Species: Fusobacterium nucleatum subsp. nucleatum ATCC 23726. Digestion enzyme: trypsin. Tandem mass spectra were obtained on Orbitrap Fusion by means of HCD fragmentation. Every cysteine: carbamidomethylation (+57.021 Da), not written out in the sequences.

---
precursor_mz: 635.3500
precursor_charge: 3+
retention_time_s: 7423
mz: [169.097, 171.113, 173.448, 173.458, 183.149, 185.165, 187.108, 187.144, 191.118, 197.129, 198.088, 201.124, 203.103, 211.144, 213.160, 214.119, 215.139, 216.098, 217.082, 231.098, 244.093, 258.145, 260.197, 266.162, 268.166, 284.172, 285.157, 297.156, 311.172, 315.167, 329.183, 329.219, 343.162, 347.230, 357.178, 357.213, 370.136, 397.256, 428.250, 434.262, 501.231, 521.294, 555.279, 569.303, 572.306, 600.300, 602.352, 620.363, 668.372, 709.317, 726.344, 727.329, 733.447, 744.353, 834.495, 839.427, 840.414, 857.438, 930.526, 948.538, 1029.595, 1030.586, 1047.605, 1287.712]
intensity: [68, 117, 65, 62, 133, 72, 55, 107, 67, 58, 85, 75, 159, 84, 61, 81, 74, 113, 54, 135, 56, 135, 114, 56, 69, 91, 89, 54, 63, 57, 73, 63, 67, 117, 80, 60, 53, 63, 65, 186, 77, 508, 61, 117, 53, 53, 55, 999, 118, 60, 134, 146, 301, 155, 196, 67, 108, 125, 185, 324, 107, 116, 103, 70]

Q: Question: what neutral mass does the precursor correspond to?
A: Using (m/z − 1.00728) × 3, the mass is 1903.028 Da.

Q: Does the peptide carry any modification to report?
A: No, there is none to report.

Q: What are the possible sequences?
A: LGNSEVSGIVNTIVSSSLK
Estimated confidence: firm

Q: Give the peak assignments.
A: VS-H2O internal = 169.10 | b2 = 171.11 | IV-CO internal = 185.17 | VS internal = 187.11 | TI-CO internal = 187.14 | TI-H2O internal = 197.13 | NT-H2O internal = 198.09 | SL internal = 201.12 | IV internal = 213.16 | VN internal = 214.12 | TI internal = 215.14 | NT internal = 216.10 | SE internal = 217.08 | SGI internal = 258.15 | y2 = 260.20 | b3 = 285.16 | VNT-H2O internal = 297.16 | NTI-H2O internal = 311.17 | VNT internal = 315.17 | NTI internal = 329.18 | y3-H2O = 329.22 | y3 = 347.23 | VSGI internal = 357.21 | IVNT internal = 428.25 | y4 = 434.26 | b5 = 501.23 | y5 = 521.29 | a6 = 572.31 | b6 = 600.30 | y6-H2O = 602.35 | y6 = 620.36 | b8-H2O = 726.34 | b8-NH3 = 727.33 | y7 = 733.45 | b8 = 744.35 | y8 = 834.50 | b9-H2O = 839.43 | b9-NH3 = 840.41 | b9 = 857.44 | y9-H2O = 930.53 | y9 = 948.54 | y10-H2O = 1029.60 | y10-NH3 = 1030.59 | y10 = 1047.61 | y13-NH3 = 1287.71

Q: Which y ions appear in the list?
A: y2, y3, y4, y5, y6, y7, y8, y9 and y10.

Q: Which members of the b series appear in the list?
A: b2, b3, b5, b6, b8 and b9.

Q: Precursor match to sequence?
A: That is an error of +1.0 ppm, since the calculated m/z is 635.3494.

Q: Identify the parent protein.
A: DNA gyrase subunit B (gyrB, D5RE78), residues 344 to 362.